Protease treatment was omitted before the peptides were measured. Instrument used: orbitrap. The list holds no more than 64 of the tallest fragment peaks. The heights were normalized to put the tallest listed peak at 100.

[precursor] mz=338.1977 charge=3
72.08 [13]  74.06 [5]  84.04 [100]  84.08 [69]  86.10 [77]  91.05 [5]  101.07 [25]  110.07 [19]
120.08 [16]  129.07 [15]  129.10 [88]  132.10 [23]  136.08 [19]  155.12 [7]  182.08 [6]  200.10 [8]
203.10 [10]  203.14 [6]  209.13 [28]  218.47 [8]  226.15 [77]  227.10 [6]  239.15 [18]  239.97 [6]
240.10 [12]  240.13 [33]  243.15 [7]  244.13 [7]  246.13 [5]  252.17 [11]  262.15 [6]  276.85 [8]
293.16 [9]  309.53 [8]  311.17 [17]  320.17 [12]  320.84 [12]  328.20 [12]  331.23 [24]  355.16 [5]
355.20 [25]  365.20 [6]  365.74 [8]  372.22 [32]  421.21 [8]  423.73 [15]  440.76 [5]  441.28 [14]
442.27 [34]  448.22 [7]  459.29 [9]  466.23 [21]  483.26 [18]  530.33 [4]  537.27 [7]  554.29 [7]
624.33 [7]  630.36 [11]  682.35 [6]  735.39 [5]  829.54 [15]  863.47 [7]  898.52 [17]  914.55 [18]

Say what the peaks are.
84.04	Imm-E-18
84.08	Imm-K-17
86.10	Imm-L/I
101.07	Imm-Q
132.10	y1
203.14	y2
209.13	b2-17
226.15	b2
328.20	AQK internal
331.23	y3
355.20	b3
442.27	y4-17
459.29	y4
466.23	b4-17
483.26	b4
530.33	y5
537.27	b5-17
554.29	b5
682.35	b6
863.47	b8-18

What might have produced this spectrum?
KPEQAQKAL
Certainty: very high, 99%

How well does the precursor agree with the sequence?
From the calculated m/z, 338.1977, an error of 0.0 ppm follows.

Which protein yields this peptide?
Probable RNA-binding protein 19 (RBM19, Q9Y4C8), residues 783 to 791.

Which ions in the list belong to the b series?
b2, b3, b4, b5 and b6.

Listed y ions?
y1, y2, y3, y4 and y5.